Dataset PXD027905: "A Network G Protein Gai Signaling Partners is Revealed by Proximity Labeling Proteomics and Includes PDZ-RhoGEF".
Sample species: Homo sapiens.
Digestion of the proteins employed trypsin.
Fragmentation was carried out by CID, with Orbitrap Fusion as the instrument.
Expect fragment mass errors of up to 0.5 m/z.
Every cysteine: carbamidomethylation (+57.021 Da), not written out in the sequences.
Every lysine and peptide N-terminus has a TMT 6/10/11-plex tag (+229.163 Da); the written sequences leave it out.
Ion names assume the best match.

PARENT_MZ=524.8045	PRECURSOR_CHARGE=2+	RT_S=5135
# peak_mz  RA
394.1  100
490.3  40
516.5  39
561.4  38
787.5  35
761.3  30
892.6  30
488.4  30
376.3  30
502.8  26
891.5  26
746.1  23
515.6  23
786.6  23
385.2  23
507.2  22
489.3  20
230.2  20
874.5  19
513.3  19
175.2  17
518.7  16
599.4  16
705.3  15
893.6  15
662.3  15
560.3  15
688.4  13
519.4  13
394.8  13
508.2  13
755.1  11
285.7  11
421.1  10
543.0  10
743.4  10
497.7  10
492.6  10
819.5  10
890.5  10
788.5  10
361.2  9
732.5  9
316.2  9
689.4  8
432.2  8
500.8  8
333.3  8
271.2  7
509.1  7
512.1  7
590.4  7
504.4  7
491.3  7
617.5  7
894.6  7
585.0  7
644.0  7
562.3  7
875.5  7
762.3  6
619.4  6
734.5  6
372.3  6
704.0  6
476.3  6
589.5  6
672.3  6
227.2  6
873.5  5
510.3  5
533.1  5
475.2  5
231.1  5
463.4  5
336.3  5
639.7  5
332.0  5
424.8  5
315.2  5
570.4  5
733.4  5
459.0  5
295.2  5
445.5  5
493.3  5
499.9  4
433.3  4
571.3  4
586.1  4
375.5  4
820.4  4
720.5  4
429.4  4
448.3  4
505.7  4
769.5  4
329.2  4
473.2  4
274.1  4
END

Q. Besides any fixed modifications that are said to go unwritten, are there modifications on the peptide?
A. No, there is none to report.

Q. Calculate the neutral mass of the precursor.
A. In daltons, 1047.594, from (m/z − 1.00728) × 2.

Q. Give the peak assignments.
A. {"y1+": 175.2, "y4+": 488.4, "y6+": 688.4, "b1+": 361.2, "b3+": 561.4, "b4+": 662.3, "b5+": 761.3, "b6+": 874.5, "y2-NH3+": 271.2, "y5-H2O+": 599.4, "b5-H2O+": 743.4, "a1+": 333.3, "b3+ iso1": 562.3, "b5+ iso1": 762.3, "b6+ iso1": 875.5}

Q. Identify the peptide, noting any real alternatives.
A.
#1 MAETVLR - near certain, 99%

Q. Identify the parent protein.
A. Golgin-45 (BLZF1, Q9H2G9), residues 336 to 342.

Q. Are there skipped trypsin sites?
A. No site was missed.

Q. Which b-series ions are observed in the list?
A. b1, b3, b4, b5 and b6.

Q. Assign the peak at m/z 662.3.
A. The peak at m/z 662.3 is assigned to b4+, which represents the first 4 residues (MAET), charge 1+.